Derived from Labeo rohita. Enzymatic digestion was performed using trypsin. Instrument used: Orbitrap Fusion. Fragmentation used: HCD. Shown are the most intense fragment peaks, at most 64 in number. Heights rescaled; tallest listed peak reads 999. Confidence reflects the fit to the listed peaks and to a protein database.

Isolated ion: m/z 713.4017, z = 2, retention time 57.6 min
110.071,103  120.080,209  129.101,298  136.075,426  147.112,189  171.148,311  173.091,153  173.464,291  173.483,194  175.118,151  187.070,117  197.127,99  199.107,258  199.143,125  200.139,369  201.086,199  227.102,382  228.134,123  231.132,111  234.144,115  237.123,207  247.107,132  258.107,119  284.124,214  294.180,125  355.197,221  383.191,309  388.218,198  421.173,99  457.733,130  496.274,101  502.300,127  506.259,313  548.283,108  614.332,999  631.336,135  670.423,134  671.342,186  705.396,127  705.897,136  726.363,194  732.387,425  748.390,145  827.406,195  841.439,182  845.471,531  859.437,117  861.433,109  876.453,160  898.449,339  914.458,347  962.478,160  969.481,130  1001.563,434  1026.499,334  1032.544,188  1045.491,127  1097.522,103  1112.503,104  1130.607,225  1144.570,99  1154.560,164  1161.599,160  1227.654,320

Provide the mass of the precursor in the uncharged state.
It is 1424.789 Da, since (m/z − 1.00728) × 2 gives that value.

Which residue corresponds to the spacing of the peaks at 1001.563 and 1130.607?
Spacing 129.044 -> glutamate (E), residue mass 129.043.

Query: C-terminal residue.
The residue is lysine (K).

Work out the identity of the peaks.
y1 +K 147.112, y4 +VQQ 502.300, y5 +E 631.336, y6 +T 732.387, y7 +L 845.471, y9 +GV 1001.563, y10 +E 1130.607, y11 +P 1227.654, y11^2 614.332, b2 +VV 199.143, y1-H2O 129.101, a2 171.148, int(PEG) 284.124, int(VPEG) 383.191, int(PEGVL) 496.274

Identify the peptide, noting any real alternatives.
- VVPEGVLTEVQQK (firm)
Probable co-eluting peptide: AEAGAGAATEFQFR (2+), giving y1 175.118, b2 201.086, y6 827.406, y8 969.481, y9 1026.499, y11 1154.560